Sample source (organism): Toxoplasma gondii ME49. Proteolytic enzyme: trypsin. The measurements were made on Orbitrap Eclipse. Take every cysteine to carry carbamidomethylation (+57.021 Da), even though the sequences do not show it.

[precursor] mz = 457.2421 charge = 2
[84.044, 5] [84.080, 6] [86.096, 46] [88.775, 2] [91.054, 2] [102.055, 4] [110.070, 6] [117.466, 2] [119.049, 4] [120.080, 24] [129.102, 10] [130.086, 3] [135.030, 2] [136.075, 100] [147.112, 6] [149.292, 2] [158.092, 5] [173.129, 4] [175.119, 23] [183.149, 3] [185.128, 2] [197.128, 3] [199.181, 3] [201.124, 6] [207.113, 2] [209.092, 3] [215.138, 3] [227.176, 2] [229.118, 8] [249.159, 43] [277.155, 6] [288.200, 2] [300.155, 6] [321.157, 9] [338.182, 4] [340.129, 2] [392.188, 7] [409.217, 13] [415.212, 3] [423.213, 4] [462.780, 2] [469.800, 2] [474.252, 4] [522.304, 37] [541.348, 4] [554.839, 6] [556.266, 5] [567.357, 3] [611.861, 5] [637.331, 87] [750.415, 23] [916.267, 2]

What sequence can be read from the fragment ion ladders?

A precursor at m/z 457.2421 with charge 2+ means a neutral mass of 912.470 Da.

Stepping through the y ions from the C-terminus, beginning from water plus a proton (19.018):
y1 175.119: +156.101 = R
y2 338.182: +163.063 = Y
y3 409.217: +71.035 = A
y4 522.304: +113.087 = L/I
y5 637.331: +115.027 = D
y6 750.415: +113.084 = L/I
From the end of the y ladder to the whole peptide (MH+): 163.06 = Y

Matched peptide: YLDLAYR. Calculated mass: 912.471 Da. The masses do not tell L from I, so that choice is not read from the ladders.

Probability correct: 99%
Ion assignments: 86.096 = imm L/I, 136.075 = imm Y, 158.092 = y1-NH3, 175.119 = y1, 185.128 = LA internal, 201.124 = LD-CO internal, 229.118 = LD internal, 249.159 = a2, 277.155 = b2, 300.155 = DLA internal, 321.157 = y2-NH3, 338.182 = y2, 409.217 = y3, 522.304 = y4, 637.331 = y5, 750.415 = y6